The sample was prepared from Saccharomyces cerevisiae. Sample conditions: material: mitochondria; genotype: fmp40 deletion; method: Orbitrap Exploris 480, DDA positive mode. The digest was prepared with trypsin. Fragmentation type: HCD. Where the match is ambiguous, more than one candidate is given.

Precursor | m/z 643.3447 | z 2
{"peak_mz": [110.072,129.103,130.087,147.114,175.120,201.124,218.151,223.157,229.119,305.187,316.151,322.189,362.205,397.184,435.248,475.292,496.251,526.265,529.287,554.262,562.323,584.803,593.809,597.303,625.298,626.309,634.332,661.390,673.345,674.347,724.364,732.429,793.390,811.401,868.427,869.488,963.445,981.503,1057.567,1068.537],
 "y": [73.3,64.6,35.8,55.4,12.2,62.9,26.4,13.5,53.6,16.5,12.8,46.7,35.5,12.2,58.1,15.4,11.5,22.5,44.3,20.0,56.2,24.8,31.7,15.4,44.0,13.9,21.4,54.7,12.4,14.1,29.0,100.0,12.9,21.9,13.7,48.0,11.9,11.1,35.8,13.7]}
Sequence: VESTHAVSIGSAK, 99%
Chemical formula: C54H92N16O20 | Theoretical neutral mass: 1284.6674 Da | Explained intensity: 87% | Backbone bonds with an ion: 12 of 12 | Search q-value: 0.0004 | Protein: Probable electron transfer flavoprotein subunit beta (CIR1, P42940) | Protein positions: 63-75 | Taxon: Saccharomyces cerevisiae | Cleavage: one end was not made by the enzyme
Interpreted peaks:
110.072 immonium H
129.103 y1-H2O
130.087 y1-NH3
147.114 y1
201.124 a2
218.151 y2
229.119 b2
305.187 y3
316.151 b3
362.205 y4
397.184 STHA internal
435.248 y9^2+
475.292 y5
526.265 a5
529.287 y11^2+
554.262 b5
562.323 y6
584.803 y12-H2O^2+
593.809 y12^2+
597.303 a6
625.298 b6
661.390 y7
724.364 b7
732.429 y8
793.390 b8-H2O
811.401 b8
869.488 y9
981.503 b10
1057.567 y11
1068.537 b11